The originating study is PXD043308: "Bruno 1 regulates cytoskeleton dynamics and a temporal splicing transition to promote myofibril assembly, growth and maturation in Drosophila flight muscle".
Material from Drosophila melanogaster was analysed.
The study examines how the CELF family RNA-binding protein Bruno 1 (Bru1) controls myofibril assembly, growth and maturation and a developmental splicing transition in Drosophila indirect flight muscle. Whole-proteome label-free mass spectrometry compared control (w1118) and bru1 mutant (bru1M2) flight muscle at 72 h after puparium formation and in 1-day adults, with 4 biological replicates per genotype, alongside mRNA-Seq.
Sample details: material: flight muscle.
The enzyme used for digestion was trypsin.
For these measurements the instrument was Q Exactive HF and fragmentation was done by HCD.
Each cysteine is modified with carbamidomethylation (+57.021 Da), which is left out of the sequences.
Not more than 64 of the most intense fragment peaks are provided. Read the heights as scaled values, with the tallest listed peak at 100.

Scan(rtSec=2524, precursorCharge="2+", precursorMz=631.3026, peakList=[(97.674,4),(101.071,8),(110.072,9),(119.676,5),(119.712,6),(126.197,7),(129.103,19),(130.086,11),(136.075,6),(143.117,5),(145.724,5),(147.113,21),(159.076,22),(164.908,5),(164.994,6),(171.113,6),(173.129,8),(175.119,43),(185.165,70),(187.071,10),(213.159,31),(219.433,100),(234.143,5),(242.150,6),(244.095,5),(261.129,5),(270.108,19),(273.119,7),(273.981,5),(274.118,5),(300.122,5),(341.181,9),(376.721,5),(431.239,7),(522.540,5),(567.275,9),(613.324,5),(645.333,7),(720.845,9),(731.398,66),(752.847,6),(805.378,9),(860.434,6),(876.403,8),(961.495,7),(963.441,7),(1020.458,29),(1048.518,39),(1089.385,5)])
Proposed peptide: GALGSACVDHFK
Certainty: high, 99%
Modified residues: only the fixed ones; Formula: C54H84N16O17S; Mass error: -1.2 ppm; Cleavages seen: 7 of 11; Residues the ladder does not order: G1-A2, A6-C7, V8-D9, H10-F11
Peaks accounted for:
y1	147.113
y3	431.239
y5	645.333
y7	876.403
y8	963.441
y9	1020.458
y10^2+	567.275
b3	242.150
y1-H2O	129.103
y1-NH3	130.086
a2	101.071
immonium H	110.072